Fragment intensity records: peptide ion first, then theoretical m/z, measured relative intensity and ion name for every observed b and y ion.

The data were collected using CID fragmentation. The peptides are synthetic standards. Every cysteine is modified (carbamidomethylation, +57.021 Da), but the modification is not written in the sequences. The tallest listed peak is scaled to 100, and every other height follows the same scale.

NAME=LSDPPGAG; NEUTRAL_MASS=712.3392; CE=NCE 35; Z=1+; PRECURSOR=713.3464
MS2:
301.1506 ... 16 <y4>
398.2034 ... 100 <y5>
413.2031 ... 2 <b4>
510.2558 ... 2 <b5>
513.2303 ... 22 <y6>
567.2773 ... 9 <b6>
638.3144 ... 64 <b7>

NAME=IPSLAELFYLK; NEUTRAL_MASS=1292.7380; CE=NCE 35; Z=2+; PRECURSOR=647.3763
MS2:
211.1441 ... 1 <b2>
298.1761 ... 3 <b3>
411.2602 ... 3 <b4>
423.2602 ... 2 <y3>
482.2973 ... 2 <b5>
498.7919 ... 1 <y8++>
570.3286 ... 3 <y4>
590.8342 ... 100 <y10++>
611.3399 ... 3 <b6>
683.4127 ... 4 <y5>
724.4240 ... 1 <b7>
812.4553 ... 8 <y6>
871.4924 ... 2 <b8>
883.4924 ... 28 <y7>
996.5764 ... 5 <y8>
1034.5557 ... 5 <b9>
1083.6085 ... 12 <y9>
1147.6398 ... 3 <b10>
1180.6613 ... 4 <y10>

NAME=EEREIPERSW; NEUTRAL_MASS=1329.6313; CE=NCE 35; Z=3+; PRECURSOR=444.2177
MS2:
329.1638 ... 11 <b5++>
337.6665 ... 100 <y5++>
377.6901 ... 2 <b6++>
394.2085 ... 1 <y6++>
544.2361 ... 2 <b4>
563.7780 ... 4 <b9++>
577.2729 ... 5 <y4>
657.3203 ... 12 <b5>
674.3256 ... 45 <y5>

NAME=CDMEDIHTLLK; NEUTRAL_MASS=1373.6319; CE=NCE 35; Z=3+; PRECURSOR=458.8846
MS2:
147.1128 ... 8 <y1>
187.1441 ... 5 <y3++>
260.1969 ... 4 <y2>
276.0649 ... 17 <b2>
306.1974 ... 9 <y5++>
362.7394 ... 100 <y6++>
373.2809 ... 21 <y3>
407.1053 ... 16 <b3>
420.2529 ... 14 <y7++>
451.1626 ... 6 <b7++>
474.3286 ... 14 <y4>
484.7742 ... 18 <y8++>
501.6864 ... 8 <b8++>
536.1479 ... 6 <b4>
550.2944 ... 62 <y9++>
558.2285 ... 5 <b9++>
607.8079 ... 14 <y10++>
611.3875 ... 10 <y5>
614.7704 ... 14 <b10++>
651.1749 ... 30 <b5>
724.4716 ... 2 <y6>
764.2590 ... 1 <b6>
839.4985 ... 3 <y7>
1115.4496 ... 1 <b9>

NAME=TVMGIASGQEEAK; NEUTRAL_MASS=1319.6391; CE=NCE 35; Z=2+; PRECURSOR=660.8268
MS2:
201.1234 ... 4 <b2>
218.1499 ... 3 <y2>
332.1638 ... 4 <b3>
347.1925 ... 4 <y3>
389.1853 ... 5 <b4>
476.2351 ... 8 <y4>
495.2485 ... 1 <y10++>
502.2694 ... 21 <b5>
560.7688 ... 100 <y11++>
573.3065 ... 14 <b6>
604.2937 ... 6 <y5>
610.3030 ... 2 <y12++>
717.3600 ... 2 <b8>
748.3472 ... 52 <y7>
819.3843 ... 96 <y8>
845.4186 ... 4 <b9>
932.4683 ... 10 <y9>
974.4612 ... 6 <b10>
989.4898 ... 29 <y10>
1103.5038 ... 9 <b11>
1120.5303 ... 28 <y11>
1174.5409 ... 9 <b12>